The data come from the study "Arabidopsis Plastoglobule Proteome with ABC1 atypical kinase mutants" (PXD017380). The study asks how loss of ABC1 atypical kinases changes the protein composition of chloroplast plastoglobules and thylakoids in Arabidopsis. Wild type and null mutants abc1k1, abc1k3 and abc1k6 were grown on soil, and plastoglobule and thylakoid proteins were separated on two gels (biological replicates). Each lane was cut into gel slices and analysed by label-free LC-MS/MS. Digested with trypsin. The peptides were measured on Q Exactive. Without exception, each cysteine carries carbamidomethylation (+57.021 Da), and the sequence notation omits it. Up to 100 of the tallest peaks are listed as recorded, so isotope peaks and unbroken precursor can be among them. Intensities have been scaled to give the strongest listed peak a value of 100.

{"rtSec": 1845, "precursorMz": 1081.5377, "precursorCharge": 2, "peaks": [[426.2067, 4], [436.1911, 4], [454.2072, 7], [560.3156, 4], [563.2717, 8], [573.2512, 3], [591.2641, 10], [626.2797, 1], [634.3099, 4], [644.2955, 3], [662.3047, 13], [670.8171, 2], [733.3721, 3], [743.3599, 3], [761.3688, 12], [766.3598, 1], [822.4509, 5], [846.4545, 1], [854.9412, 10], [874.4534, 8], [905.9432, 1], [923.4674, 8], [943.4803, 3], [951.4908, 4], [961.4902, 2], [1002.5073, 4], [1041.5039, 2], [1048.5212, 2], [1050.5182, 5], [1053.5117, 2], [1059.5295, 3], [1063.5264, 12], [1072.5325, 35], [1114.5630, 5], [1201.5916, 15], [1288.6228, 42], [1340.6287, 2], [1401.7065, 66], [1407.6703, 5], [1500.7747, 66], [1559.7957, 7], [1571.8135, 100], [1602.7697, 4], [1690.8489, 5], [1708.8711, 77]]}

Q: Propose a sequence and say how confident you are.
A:
1) GTGTHHAVLSSYEYVSQGLR (prob. 0.99)

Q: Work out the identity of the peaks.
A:
436.1911	b_5-H2O
454.2072	b_5
560.3156	y_5
563.2717	a_6
573.2512	b_6-H2O
591.2641	b_6
634.3099	a_7
644.2955	b_7-H2O
662.3047	b_7
670.8171	b_13++
733.3721	a_8
743.3599	b_8-H2O
761.3688	b_8
822.4509	y_7
854.9412	y_15++
874.4534	b_9
923.4674	y_16++
943.4803	b_10-H2O
951.4908	y_8
961.4902	b_10
1002.5073	y_18++
1048.5212	b_11
1072.5325	precursor-H2O++
1114.5630	y_9
1201.5916	y_10
1288.6228	y_11
1340.6287	b_13
1401.7065	y_12
1500.7747	y_13
1571.8135	y_14
1602.7697	b_15
1690.8489	y_15-H2O
1708.8711	y_15